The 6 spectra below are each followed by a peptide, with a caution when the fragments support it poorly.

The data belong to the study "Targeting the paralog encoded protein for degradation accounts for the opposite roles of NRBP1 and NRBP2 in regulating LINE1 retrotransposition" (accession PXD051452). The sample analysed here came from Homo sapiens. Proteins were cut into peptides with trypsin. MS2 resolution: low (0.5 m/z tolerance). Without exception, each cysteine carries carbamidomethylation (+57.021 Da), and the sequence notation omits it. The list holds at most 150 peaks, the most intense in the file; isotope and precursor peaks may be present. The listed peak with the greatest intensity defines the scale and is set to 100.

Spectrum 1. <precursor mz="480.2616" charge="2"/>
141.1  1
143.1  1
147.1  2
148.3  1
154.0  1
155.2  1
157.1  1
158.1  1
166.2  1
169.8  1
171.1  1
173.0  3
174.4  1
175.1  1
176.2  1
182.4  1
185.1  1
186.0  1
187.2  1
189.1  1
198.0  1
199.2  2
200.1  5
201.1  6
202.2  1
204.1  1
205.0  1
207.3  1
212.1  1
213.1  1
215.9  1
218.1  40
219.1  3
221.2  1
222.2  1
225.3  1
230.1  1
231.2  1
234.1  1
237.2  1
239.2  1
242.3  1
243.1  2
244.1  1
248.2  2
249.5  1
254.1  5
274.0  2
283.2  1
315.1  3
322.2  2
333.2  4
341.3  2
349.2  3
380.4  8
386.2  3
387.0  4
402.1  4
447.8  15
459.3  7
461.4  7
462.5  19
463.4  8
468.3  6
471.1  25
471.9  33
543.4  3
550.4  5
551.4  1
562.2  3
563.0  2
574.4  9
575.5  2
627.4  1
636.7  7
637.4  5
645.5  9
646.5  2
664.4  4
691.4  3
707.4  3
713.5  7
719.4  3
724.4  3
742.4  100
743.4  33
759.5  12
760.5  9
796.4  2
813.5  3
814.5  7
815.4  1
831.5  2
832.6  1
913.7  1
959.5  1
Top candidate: GE(+14.02)NALKDAK (confidence 90%)
Calculated mass: 958.5084 Da; Bond coverage: 7 of 8; Protein: Keratin, type II cytoskeletal 1 (KRT1, P04264); Precursor neutral mass: 958.509 Da
Fragment ions: 742.4 b7, 218.1 y2, 743.4 b7 iso1, 471.1 prec-H2O²⁺, 759.5 y7, 574.4 y5, 645.5 y6, 380.4 y7²⁺, 461.4 y4, 200.1 y2-H2O, 333.2 y3, 386.2 b4, 813.5 b8, 724.4 b7-H2O, 173.0 a2, 796.4 b8-NH3, 646.5 y6 iso1, 575.5 y5 iso1

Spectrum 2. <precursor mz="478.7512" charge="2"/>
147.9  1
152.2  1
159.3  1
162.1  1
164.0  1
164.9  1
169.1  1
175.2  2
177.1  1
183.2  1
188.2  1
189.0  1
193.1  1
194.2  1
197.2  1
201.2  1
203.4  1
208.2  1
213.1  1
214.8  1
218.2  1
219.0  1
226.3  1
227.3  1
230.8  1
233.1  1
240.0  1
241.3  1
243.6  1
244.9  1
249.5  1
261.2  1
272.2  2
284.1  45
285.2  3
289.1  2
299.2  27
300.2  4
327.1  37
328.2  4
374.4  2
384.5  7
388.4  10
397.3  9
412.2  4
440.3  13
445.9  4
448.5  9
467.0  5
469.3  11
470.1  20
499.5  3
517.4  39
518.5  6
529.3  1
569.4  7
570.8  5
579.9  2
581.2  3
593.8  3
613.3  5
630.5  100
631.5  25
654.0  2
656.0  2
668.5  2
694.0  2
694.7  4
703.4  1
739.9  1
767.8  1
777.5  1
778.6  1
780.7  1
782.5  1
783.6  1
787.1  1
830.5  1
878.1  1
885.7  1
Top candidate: (+26.02)-YHIEVNR (confidence 80%)
Precursor neutral mass: 955.488 Da
Fragment ions: 630.5 y5, 517.4 y4, 327.1 b2, 299.2 a2, 631.5 y5 iso1, 470.1 prec-H2O²⁺, 440.3 b3, 388.4 y3, 569.4 b4, 384.5 y6²⁺, 518.5 y4 iso1, 412.2 a3, 499.5 y4-H2O, 175.2 y1, 668.5 b5

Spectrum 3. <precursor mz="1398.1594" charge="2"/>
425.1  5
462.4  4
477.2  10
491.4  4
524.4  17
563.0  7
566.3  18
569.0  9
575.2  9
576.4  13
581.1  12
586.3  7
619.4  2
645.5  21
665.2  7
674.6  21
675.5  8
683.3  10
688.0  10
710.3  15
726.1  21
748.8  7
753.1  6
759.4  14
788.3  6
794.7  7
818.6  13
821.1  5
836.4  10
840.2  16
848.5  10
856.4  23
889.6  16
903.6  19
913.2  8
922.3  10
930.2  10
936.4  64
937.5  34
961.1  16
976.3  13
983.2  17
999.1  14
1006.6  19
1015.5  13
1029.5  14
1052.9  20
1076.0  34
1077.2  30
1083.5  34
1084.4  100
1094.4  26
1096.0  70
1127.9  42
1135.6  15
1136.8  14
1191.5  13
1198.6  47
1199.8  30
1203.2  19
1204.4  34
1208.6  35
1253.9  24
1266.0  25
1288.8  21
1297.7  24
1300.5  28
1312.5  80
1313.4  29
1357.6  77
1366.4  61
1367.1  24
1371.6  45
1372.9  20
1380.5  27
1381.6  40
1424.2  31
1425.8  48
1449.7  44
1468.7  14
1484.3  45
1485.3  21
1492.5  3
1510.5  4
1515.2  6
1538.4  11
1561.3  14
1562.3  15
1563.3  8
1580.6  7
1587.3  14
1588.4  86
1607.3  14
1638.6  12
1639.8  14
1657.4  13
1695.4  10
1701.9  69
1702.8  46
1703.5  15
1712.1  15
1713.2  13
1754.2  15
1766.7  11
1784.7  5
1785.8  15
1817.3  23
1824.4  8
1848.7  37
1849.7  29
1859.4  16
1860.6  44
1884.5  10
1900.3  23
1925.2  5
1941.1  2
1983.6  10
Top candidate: SDSVTDSGPTFNYLLDM(+15.99)PLW(+15.99)YLTK (confidence 45%) / SDSVTDSGPTFNYLLDM(+15.99)P(+15.99)LWYLTK (confidence 25%)
The fragments leave the site open.
Precursor neutral mass: 2794.304 Da
Fragment ions (first sequence): 1096.0 y18²⁺, 1701.9 y13, 936.4 y7, 1198.6 y9, 1702.8 y13 iso1, 1371.6 b13, 1848.7 y14, 1208.6 b12, 937.5 y7 iso1, 1083.5 y8, 1204.4 y20²⁺, 1199.8 y9 iso1, 1849.7 y14 iso1, 1094.4 b11, 1253.9 y21²⁺, 524.4 y4, 1191.5 b12-NH3, 1580.6 b15-NH3, 794.7 y12²⁺, 462.4 a5

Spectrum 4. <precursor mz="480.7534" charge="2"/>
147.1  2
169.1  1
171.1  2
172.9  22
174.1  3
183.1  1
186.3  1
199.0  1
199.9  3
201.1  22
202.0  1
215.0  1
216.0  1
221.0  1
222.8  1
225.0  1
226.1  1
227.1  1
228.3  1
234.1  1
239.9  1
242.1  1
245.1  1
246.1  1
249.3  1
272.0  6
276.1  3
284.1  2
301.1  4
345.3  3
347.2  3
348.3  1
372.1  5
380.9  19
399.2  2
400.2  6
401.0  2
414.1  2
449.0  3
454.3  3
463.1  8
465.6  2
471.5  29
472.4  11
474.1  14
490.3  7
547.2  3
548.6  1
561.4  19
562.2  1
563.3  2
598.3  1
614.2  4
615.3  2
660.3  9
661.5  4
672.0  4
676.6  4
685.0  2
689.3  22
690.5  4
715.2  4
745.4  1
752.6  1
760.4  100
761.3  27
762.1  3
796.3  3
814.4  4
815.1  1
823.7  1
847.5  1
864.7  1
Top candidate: SLAQAE(+14.02)AEK (confidence 90%)
Calculated mass: 959.4924 Da; Bond coverage: 7 of 8; Protein: Plectin (PLEC, Q15149); Precursor neutral mass: 959.492 Da
Fragment ions: 760.4 y7, 761.3 y7 iso1, 689.3 y6, 172.9 a2, 201.1 b2, 380.9 y7²⁺, 561.4 y5, 490.3 y4, 400.2 b4, 814.4 b8, 690.5 y6 iso1, 614.2 b6, 347.2 y3, 454.3 b5-NH3, 276.1 y2, 796.3 b8-H2O, 345.3 y6²⁺, 401.0 b4 iso1, 615.3 b6 iso1, 562.2 y5 iso1

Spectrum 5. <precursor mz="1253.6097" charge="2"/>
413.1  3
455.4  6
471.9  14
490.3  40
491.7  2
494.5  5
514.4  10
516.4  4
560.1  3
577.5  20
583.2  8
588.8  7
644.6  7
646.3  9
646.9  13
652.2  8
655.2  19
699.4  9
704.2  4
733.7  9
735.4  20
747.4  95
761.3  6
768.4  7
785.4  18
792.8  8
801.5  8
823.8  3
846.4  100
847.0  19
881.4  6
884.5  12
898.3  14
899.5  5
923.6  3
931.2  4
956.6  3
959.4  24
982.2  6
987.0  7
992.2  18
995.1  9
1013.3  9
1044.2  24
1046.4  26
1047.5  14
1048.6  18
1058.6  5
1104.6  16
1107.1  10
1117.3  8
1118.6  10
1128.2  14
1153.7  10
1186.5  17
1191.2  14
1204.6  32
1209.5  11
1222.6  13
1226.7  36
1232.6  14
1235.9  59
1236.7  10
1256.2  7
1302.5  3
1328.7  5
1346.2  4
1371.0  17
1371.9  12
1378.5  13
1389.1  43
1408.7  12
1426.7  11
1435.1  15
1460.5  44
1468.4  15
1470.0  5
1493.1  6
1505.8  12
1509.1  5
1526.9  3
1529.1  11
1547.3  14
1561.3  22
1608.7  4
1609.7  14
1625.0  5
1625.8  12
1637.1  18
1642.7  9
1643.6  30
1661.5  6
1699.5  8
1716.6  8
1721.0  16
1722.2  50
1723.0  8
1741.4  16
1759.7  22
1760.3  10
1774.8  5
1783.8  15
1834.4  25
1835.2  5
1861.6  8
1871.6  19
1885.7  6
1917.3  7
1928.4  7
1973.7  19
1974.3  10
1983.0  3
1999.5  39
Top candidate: none found
Precursor neutral mass: 2505.205 Da

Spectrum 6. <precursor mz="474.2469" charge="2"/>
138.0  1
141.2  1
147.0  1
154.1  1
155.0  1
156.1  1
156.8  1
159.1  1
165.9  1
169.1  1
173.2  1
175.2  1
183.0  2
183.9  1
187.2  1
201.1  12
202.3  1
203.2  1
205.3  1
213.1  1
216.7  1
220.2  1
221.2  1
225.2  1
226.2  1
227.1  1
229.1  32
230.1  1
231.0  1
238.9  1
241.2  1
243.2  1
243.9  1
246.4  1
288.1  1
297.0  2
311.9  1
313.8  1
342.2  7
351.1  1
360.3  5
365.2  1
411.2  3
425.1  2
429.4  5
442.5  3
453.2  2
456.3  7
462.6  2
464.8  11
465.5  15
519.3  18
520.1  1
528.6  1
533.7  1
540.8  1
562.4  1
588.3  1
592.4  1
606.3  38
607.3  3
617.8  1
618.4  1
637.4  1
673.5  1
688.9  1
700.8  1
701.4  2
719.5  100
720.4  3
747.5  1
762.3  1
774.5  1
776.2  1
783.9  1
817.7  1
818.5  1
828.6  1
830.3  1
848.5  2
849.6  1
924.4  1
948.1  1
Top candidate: VELSPM(+15.99)QK (confidence 70%) / VELSP(+15.99)MQK (confidence 5%)
The fragments leave the site open.
Precursor neutral mass: 946.479 Da
Fragment ions (first sequence): 719.5 y6, 606.3 y5, 229.1 b2, 519.3 y4, 465.5 prec-H2O²⁺, 201.1 a2, 342.2 b3, 360.3 y6²⁺, 429.4 b4, 720.4 y6 iso1, 411.2 b4-H2O, 607.3 y5 iso1